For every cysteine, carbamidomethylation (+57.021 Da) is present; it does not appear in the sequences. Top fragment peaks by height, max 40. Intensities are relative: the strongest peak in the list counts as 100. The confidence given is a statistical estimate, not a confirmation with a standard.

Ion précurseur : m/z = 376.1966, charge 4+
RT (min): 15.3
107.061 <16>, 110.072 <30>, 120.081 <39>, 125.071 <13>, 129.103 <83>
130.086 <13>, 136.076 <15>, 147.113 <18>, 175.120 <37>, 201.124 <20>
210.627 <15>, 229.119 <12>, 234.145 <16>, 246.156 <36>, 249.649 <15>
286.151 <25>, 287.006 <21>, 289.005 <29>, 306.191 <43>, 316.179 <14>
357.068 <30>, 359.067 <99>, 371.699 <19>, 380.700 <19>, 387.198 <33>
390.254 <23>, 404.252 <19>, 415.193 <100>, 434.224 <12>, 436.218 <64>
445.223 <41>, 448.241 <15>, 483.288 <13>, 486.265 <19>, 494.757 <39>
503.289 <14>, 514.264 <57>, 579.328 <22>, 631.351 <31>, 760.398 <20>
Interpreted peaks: {"175.120": "y1", "201.124": "internal EV-CO", "229.119": "internal EV", "246.156": "y2", "286.151": "b2", "316.179": "y6++", "371.699": "prec-H2O++++", "380.700": "y7++", "387.198": "a3", "415.193": "b3", "436.218": "b7++", "445.223": "y8++", "486.265": "y4-NH3", "494.757": "y9++", "503.289": "y4", "514.264": "b4", "631.351": "y6", "760.398": "y7"}
Plausible peptides:
  REEVVEEGAKEAR (very strong)
Mods: none
Formula: C61H104N20O24
Bond coverage: 9 of 12
Protein: Microtubule-associated protein 1A (MAP1A, P78559)
Residues: 337-349
Taxon: Homo sapiens
Observed mass: 1500.757 Da

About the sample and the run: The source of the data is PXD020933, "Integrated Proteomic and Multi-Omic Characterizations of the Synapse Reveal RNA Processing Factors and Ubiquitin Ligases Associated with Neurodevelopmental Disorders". Species listed for the study: Homo sapiens and Mus musculus. Sample details: strain: hiPSC-derived induced neurons; material: induced neurons; time: 3 weeks; extract: postsynaptic density fraction. The sample was digested using trypsin. Fragmentation was carried out by HCD, with Q Exactive as the instrument.